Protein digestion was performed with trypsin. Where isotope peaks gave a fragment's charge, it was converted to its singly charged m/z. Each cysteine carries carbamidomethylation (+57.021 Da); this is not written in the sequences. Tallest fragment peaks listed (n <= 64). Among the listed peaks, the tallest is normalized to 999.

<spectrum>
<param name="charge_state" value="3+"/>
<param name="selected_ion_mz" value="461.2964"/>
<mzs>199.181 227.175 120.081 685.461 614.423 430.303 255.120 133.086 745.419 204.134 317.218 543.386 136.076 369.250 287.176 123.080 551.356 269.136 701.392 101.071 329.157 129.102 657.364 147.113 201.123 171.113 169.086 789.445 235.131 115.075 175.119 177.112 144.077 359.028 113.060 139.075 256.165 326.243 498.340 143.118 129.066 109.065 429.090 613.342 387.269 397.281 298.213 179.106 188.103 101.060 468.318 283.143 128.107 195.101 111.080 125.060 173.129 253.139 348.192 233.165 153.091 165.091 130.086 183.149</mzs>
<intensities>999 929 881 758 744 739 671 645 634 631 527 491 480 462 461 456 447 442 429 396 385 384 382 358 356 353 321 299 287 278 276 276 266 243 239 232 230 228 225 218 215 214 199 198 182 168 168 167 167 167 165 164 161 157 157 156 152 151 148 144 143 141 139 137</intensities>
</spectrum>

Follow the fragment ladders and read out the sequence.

The neutral mass of the precursor (m/z 461.2964, 3+) is 1380.867 Da.

y series (read from the C-terminus; start 19.018, water plus a proton):
y1 147.113: +128.095 = K
y2 204.134: +57.021 = G
y3 317.218: +113.084 = L/I
y4 430.303: +113.085 = L/I
y5 543.386: +113.083 = L/I
y6 614.423: +71.037 = A
y7 685.461: +71.038 = A
Going from the last y ion to the whole peptide (MH+): 696.41 = an unassigned stretch

b ladder as read from the N-terminus, with a proton (1.007) as the base:
b2 227.175: +226.168 = maybe L/I + L/I
b3 326.243: +99.068 = V
b4 397.281: +71.038 = A
b5 468.318: +71.037 = A

Across the two ladders, b 468.318 to the complement of y 685.461: 229.10 = a gap that may be Q + T (this step gives no order)

Together the steps give <226.168>VAA<229.10>AALLLGK, with each open stretch written as its mass. L = Leu or Ile.

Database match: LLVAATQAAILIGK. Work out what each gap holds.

226.168 Da is LL, whose residues add up to 226.168.
229.10 Da is TQ, whose residues add up to 229.106.
The whole peptide comes to 1380.870 Da, against 1380.867 measured.

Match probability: 99%
What each peak is: a2 at 199.181 | b2 at 227.175 | y7 at 685.461 | y6 at 614.423 | y4 at 430.303 | y2 at 204.134 | y3 at 317.218 | y5 at 543.386 | int(AAIL) at 369.250 | b6-H2O at 551.356 | immonium Q at 101.071 | y1-H2O at 129.102 | y1 at 147.113 | int(AAI) at 256.165 | b3 at 326.243 | b4 at 397.281 | int(AIL) at 298.213 | b5 at 468.318 | y1-NH3 at 130.086